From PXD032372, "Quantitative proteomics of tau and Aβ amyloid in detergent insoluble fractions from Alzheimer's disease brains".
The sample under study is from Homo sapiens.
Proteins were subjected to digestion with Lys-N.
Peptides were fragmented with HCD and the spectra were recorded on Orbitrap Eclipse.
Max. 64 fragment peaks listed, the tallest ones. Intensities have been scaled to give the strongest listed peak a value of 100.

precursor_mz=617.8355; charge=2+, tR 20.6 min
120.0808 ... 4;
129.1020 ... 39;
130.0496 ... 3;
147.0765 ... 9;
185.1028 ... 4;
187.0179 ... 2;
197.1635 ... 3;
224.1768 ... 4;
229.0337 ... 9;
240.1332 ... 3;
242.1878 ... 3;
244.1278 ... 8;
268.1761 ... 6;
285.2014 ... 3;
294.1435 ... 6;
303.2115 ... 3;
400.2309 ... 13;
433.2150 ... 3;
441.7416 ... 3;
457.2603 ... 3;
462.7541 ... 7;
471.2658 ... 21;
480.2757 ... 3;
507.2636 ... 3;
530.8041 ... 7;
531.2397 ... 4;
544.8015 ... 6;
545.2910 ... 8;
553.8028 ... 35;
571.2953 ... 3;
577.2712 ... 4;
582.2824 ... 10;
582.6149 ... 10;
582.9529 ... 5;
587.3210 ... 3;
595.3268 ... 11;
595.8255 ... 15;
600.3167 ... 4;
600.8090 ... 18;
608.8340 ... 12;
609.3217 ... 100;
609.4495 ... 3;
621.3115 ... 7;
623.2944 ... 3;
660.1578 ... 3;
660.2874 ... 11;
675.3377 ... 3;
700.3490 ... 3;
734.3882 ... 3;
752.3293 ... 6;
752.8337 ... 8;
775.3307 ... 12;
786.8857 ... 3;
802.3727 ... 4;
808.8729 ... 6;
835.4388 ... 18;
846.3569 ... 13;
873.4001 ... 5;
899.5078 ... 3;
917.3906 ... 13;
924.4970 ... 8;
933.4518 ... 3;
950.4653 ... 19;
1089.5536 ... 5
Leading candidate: KRDTINGRFQ
How sure: confident, 99%
Matched intensity: 45%
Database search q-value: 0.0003
Protein match: Spectrin alpha chain, non-erythrocytic 1 (SPTAN1, Q13813)
Protein positions: 1738-1747
Observed mass: 1233.656 Da
Residues whose order the peaks leave open: K1-R2, G7-R8
Ion assignments: 609.3217 (p-NH3++); 471.2658 (b_8++); 950.4653 (y_8); 835.4388 (y_7); 400.2309 (b_3); 608.8340 (p-H2O++); 147.0765 (y_1); 924.4970 (b_8-NH3); 621.3115 (y_5); 462.7541 (b_8-NH3++); 294.1435 (y_2); 268.1761 (b_2-NH3); 544.8015 (b_9++); 1089.5536 (y_9-NH3); 120.0808 (imm F); 507.2636 (y_4); 130.0496 (y_1-NH3); 734.3882 (y_6); 933.4518 (y_8-NH3); 285.2014 (b_2); 433.2150 (y_3-NH3)